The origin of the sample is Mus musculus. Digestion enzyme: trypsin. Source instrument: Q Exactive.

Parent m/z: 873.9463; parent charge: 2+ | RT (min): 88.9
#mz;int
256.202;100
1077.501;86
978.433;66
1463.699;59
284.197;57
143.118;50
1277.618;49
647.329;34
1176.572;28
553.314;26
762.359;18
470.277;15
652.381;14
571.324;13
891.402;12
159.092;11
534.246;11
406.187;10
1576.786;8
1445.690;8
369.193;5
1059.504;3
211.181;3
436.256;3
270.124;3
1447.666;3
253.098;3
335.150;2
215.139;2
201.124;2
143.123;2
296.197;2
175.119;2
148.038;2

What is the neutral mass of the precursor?
First m/z − 1.00728, then × 2: 1745.878 Da.

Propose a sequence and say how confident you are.
[+57.0215]-LLWTVVSEDIQAC[+57.0215]R, good, 85%

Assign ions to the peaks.
175.119 [y1]; 335.150 [y2]; 406.187 [y3]; 534.246 [y4]; 647.329 [y5]; 762.359 [y6]; 891.402 [y7]; 978.433 [y8]; 1077.501 [y9]; 1176.572 [y10]; 1277.618 [y11]; 1463.699 [y12]; 1576.786 [y13]; 284.197 [b2]; 470.277 [b3]; 571.324 [b4]; 1445.690 [y12-18]; 553.314 [b4-18]; 652.381 [b5-18]; 143.118 [a1]; 256.202 [a2]; 201.124 [int. TV]; 159.092 [immonium W]

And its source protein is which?
Titin (Ttn, A2ASS6), residues 22306 to 22319.

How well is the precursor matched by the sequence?
Calculated m/z: 873.9458; error: +0.6 ppm.